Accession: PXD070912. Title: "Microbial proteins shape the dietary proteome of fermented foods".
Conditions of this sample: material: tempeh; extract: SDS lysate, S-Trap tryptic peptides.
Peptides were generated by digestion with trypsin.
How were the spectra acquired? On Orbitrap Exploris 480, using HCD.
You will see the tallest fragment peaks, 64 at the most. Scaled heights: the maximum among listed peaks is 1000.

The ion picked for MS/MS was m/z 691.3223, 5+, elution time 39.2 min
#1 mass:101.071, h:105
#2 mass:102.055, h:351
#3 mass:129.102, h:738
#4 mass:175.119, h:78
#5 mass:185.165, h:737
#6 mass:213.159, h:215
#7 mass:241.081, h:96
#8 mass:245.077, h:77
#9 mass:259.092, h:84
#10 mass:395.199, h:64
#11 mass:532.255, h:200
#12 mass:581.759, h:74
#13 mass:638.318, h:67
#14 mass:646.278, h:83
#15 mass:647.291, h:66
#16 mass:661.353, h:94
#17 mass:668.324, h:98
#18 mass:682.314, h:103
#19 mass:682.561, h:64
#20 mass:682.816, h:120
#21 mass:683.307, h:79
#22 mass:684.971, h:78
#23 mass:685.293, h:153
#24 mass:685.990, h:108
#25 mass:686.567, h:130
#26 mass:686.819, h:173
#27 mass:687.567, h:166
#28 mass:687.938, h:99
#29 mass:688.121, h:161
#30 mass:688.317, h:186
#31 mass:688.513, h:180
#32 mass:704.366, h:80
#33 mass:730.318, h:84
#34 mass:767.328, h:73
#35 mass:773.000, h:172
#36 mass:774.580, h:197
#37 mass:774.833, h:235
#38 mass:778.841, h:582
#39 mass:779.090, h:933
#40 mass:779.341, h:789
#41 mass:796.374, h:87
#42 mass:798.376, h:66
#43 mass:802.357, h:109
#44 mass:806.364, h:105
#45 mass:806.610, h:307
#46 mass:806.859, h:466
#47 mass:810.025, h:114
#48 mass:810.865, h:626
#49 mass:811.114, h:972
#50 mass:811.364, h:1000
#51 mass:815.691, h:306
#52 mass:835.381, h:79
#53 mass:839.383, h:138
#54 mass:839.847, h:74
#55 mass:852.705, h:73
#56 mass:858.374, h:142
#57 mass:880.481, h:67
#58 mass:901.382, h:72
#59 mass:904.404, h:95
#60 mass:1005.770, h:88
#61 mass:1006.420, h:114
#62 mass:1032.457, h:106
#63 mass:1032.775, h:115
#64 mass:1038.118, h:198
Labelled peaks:
mz,ion
101.071,imm. Q
102.055,imm. E
129.102,y1-H2O
185.165,a2
213.159,b2
395.199,y6++
532.255,y4
581.759,y9++
646.278,y10++
730.318,y17+++
773.000,y18+++
815.691,y19+++
839.847,y13++
858.374,y20+++
880.481,b8
901.382,y21+++
904.404,y7
1005.770,y24+++
1038.118,y25+++
ID: VIKPPTDEQQQRPQEEEEEEEDEKPQC[Carbamidomethyl]K (99%)
Modifications: carbamidomethylation on C27 | Formula: C142H226N40O58S | Calculated monoisotopic mass: 3451.5685 Da | Backbone bonds with an ion: 14 of 27 | Neutral mass: 3451.575 Da | Cleavage: one end was not made by the enzyme